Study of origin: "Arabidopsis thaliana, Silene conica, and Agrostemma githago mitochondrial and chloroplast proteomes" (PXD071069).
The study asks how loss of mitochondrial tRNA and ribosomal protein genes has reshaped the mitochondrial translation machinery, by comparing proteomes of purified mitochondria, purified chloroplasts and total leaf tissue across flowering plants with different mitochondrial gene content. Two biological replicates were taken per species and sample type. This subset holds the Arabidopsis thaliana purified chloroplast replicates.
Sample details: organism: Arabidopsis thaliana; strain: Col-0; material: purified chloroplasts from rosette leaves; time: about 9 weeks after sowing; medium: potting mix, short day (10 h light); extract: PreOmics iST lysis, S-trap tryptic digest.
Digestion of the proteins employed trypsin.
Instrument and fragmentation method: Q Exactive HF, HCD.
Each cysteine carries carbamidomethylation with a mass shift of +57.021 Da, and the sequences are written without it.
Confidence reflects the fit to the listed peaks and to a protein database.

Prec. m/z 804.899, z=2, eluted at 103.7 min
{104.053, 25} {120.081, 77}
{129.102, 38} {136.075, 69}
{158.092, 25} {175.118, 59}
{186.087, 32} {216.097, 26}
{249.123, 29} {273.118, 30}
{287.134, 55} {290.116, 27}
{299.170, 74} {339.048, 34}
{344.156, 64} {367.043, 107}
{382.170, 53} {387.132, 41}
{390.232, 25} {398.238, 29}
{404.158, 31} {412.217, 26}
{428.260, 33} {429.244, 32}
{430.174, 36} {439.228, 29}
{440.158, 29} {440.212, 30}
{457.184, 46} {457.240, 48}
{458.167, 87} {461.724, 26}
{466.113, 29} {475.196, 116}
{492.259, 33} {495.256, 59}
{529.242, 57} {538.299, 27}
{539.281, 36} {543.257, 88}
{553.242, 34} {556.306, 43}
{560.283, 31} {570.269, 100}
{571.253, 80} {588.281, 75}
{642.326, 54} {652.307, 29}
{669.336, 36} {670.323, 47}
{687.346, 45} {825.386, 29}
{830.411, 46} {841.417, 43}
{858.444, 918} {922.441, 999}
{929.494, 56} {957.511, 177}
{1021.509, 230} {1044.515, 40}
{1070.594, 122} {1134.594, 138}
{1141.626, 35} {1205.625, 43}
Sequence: MGTNALVPGFEM[+15.9949]GIR (prob. 0.99)
Modifications: oxidation on M12; Chemical formula: C69H113N19O21S2; Matched intensity: 78%; Bond coverage: 9 of 14; Order not shown by the fragments: M1-T3, F10-E11, M12-I14
Assignments:
{104.053, 25} [Imm-M] {120.081, 77} [Imm-F]
{129.102, 38} [?] {136.075, 69} [?]
{158.092, 25} [y1-NH3] {175.118, 59} [y1]
{186.087, 32} [NA internal] {216.097, 26} [TN internal]
{249.123, 29} [?] {273.118, 30} [GTN internal]
{287.134, 55} [TNA internal] {290.116, 27} [b3]
{299.170, 74} [NAL internal] {339.048, 34} [?]
{344.156, 64} [GTNA internal] {367.043, 107} [?]
{382.170, 53} [?] {387.132, 41} [b4-NH3]
{390.232, 25} [?] {398.238, 29} [NALV internal]
{404.158, 31} [b4] {412.217, 26} [?]
{428.260, 33} [y4-CH4SO] {429.244, 32} [?]
{430.174, 36} [?] {439.228, 29} [?]
{440.158, 29} [?] {440.212, 30} [?]
{457.184, 46} [b5-H2O] {457.240, 48} [?]
{458.167, 87} [b5-NH3] {461.724, 26} [y8 2+]
{466.113, 29} [?] {475.196, 116} [b5]
{492.259, 33} [y4] {495.256, 59} [?]
{529.242, 57} [?] {538.299, 27} [?]
{539.281, 36} [?] {543.257, 88} [?]
{553.242, 34} [?] {556.306, 43} [?]
{560.283, 31} [a6] {570.269, 100} [b6-H2O]
{571.253, 80} [b6-NH3] {588.281, 75} [b6]
{642.326, 54} [?] {652.307, 29} [?]
{669.336, 36} [b7-H2O] {670.323, 47} [b7-NH3]
{687.346, 45} [b7] {825.386, 29} [y7]
{830.411, 46} [?] {841.417, 43} [b9]
{858.444, 918} [y8-CH4SO] {922.441, 999} [y8]
{929.494, 56} [?] {957.511, 177} [y9-CH4SO]
{1021.509, 230} [y9] {1044.515, 40} [?]
{1070.594, 122} [y10-CH4SO] {1134.594, 138} [y10]
{1141.626, 35} [y11-CH4SO] {1205.625, 43} [y11]